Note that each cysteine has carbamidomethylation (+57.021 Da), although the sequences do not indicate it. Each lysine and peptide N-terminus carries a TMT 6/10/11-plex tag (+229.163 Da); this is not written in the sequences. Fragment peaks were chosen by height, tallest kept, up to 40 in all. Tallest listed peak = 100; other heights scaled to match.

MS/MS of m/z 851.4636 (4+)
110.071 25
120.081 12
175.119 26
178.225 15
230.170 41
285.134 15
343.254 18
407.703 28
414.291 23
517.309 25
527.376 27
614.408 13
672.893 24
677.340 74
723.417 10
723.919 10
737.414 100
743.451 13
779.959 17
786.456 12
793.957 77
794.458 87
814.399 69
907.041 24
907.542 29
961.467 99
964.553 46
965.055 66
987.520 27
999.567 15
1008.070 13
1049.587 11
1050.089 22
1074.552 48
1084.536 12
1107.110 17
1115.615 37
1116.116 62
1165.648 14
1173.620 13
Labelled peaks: y(1) (175.12); y(5) (517.31); y(6) (677.34); y(7) (814.40); y(7)²⁺ (407.70); y(8) (961.47); y(9) (1074.55); y(10) (1173.62); b(1) (343.25); b(2) (414.29); b(3) (527.38); b(4) (614.41); b(5) (743.45); b(7) (987.52); b(8)²⁺ (672.89); b(9)²⁺ (737.41); b(10)²⁺ (793.96); b(12)²⁺ (907.04); b(13)²⁺ (964.55); b(14)²⁺ (1008.07); b(16)²⁺ (1115.62); b(15)-H2O²⁺ (1049.59); b(15)-NH3²⁺ (1050.09); b(16)-NH3²⁺ (1107.11); FH internal (285.13); H immonium (110.07); F immonium (120.08); whole tag (230.17); b(10)²⁺ M+1 (794.46); b(12)²⁺ M+1 (907.54); b(13)²⁺ M+1 (965.06); b(16)²⁺ M+1 (1116.12)
Call: LALSEEDKEIIIDSTNVIFHCAATVR
Conf.: 0.99
Error: -0.5 ppm; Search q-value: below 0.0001; From protein: Fatty acyl-CoA reductase 1 (Far1, Q922J9); Location: 91-116

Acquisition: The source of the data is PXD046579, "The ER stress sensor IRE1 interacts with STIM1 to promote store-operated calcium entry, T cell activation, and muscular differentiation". This one is from Mus musculus. Sample details: strain: mouse embryonic fibroblasts; material: cells; medium: 25 mM glucose medium; extract: Fe-NTA phosphopeptide enrichment; mixed genotypes: IRE1 knockout and IRE1 knockout with IRE1-HA re-expression. Digest: trypsin. Fragmentation by HCD; spectra measured on Orbitrap Fusion Lumos.